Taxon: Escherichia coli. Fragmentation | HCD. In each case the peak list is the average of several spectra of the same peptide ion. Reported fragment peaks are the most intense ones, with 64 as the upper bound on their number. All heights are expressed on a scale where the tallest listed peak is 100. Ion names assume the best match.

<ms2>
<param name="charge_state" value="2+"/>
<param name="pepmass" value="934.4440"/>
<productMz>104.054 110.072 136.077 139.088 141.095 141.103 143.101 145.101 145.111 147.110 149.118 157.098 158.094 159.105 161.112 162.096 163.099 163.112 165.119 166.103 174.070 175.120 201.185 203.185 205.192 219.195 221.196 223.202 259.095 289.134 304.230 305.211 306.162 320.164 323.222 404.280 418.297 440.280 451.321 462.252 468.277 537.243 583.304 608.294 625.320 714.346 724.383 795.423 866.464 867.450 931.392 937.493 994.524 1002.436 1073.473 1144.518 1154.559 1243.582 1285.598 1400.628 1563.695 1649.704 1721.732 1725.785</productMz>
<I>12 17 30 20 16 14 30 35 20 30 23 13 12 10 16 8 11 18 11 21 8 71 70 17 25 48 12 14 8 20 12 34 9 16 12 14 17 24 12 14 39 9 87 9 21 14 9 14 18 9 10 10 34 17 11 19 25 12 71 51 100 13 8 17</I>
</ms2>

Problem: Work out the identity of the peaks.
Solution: 583.304 is b2, 175.120 is y1, 1285.598 is y12, 1400.628 is y13, 468.277 is b1, 305.211 is whole tag, 994.524 is y10, 136.077 is imm(Y), 1154.559 is y11, 440.280 is a1, 625.320 is y5, 289.134 is y2-NH3, 1144.518 is b8, 866.464 is y8, 1002.436 is b6, 320.164 is int VYG, 462.252 is y4, 714.346 is b3, 795.423 is y7, 157.098 is int GV, 158.094 is y1-NH3, 1243.582 is b9, 104.054 is imm(M), 1073.473 is b7, 931.392 is b5, 937.493 is y9, 608.294 is y5-NH3, 306.162 is y2, 724.383 is y6

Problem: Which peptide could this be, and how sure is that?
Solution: (itraq8)-YDMC(cam)GAAAVYGVMR
Match confidence: confident
Alternatives: none in contention

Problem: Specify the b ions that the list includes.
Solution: b1, b2, b3, b5, b6, b7, b8 and b9.

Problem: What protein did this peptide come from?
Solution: Cytosol aminopeptidase (pepA, P68767), residues 292 to 305.

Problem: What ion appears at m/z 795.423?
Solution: m/z 795.423, ion y7, the last 7 residues (AVYGVMR), charge 1+.